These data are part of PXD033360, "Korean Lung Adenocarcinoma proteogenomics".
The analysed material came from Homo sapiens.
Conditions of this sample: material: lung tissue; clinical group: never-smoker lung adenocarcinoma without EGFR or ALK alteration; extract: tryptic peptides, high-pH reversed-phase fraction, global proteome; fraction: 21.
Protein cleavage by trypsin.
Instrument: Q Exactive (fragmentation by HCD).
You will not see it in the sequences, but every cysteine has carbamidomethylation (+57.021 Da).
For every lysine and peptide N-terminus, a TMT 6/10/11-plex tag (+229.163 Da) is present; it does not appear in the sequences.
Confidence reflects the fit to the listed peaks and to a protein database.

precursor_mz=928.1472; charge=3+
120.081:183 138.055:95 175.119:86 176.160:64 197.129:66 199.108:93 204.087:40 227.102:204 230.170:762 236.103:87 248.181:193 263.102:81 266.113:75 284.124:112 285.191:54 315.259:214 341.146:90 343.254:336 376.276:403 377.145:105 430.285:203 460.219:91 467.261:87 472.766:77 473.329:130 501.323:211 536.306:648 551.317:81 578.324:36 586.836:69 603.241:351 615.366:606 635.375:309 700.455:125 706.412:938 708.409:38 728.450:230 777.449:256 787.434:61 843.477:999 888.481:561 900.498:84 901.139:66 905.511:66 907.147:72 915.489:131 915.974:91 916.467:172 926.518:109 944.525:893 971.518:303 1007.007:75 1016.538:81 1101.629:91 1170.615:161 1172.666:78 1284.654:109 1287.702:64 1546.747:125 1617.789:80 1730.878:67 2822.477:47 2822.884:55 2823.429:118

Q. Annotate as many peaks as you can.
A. 376.276 [y1], 536.306 [y2], 635.375 [y3], 706.412 [y4], 777.449 [y5], 905.511 [y6], 343.254 [b1], 430.285 [b2], 501.323 [b3], 615.366 [b4], 728.450 [b5], 843.477 [b6], 944.525 [b7], 1170.615 [b9], 1284.654 [b11], 1546.747 [b13], 1617.789 [b14], 1730.878 [b15], 888.481 [y6-NH3], 1101.629 [y8-CH4SO], 1172.666 [y9-CH4SO], 926.518 [b7-H2O], 315.259 [a1], 473.329 [a3], 700.455 [a5], 199.108 [int(TP)], 227.102 [int(PE)], 263.102 [int(FD)], 266.113 [int(PEG-H2O)], 284.124 [int(PEG)], 341.146 [int(PEGG)], 377.145 [int(GGFD)], 460.219 [int(AIM(ox)Q)], 603.241 [int(PEGGFD)], 120.081 [immonium F], 230.170 [tag ion]

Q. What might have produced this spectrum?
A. ISANIDTPEGGFDAIM(ox)QAAVCK (99%)